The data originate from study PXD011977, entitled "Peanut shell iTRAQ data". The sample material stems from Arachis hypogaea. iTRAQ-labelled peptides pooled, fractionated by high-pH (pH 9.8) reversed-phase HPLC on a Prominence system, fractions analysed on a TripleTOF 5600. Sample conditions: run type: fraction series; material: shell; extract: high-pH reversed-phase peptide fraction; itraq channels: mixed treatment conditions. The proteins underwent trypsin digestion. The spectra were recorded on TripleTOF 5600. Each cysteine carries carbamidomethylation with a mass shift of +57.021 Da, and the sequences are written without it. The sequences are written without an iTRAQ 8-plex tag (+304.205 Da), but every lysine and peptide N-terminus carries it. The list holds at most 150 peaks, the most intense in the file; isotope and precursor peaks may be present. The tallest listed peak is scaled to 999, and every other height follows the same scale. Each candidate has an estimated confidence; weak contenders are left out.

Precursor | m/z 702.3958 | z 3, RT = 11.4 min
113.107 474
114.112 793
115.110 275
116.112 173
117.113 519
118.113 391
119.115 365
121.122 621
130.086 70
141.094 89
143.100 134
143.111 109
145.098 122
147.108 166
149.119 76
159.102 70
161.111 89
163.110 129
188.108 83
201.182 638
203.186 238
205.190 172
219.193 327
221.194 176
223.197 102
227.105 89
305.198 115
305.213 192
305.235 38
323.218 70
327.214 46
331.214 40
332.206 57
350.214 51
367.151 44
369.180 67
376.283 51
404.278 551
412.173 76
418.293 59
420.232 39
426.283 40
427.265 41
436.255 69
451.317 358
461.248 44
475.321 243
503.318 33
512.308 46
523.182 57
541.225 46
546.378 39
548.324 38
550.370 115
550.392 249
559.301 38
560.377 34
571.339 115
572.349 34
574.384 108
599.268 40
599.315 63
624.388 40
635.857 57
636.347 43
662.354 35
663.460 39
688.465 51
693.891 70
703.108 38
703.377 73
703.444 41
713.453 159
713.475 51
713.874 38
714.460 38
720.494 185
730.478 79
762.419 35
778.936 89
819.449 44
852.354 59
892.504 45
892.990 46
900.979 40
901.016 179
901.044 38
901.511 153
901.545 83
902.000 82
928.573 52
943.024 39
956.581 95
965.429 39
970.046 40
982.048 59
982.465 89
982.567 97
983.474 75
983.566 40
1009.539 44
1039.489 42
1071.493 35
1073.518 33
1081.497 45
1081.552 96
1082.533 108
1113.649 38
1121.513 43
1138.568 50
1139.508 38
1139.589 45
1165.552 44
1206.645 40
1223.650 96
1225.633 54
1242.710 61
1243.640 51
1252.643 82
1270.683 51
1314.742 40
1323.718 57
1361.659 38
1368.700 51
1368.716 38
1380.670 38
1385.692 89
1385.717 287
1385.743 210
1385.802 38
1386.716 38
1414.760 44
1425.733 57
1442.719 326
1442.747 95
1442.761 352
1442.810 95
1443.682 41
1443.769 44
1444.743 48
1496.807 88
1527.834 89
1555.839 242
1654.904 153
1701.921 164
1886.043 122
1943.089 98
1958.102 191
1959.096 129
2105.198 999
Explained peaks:
451.317 → y1
550.392 → y2
663.460 → y3
720.494 → y4
1701.921 → y13
404.278 → b1
475.321 → b2
574.384 → b3
730.478 → b4
956.581 → b6
571.339 → b8^2
1270.683 → b9
635.857 → b9^2
1385.743 → b10
1442.761 → b11
1555.839 → b12
1654.904 → b13
713.453 → b4-NH3
1368.700 → b10-NH3
1425.733 → b11-NH3
819.449 → b13-NH3^2
376.283 → a1
1242.710 → a9
1414.760 → a11
1527.834 → a12
327.214 → internal AVR
541.225 → internal PEANE
305.213 → whole tag
113.107 → reporter
114.112 → reporter
115.110 → reporter
116.112 → reporter
117.113 → reporter
118.113 → reporter
119.115 → reporter
121.122 → reporter
714.460 → b4-NH3 M+1
1443.769 → b11 M+1
Proposed sequence: VAVRPEANEDGIVK [very strong]
Modified residues: only the fixed ones
Elemental formula: C78[13C]14H157N25[15N]2O28
Calculated mass: 2104.2102 Da
Precursor error: -21.2 ppm
Cleavages seen: 11 of 13
Order taken from the database: P5-E6, A7-N8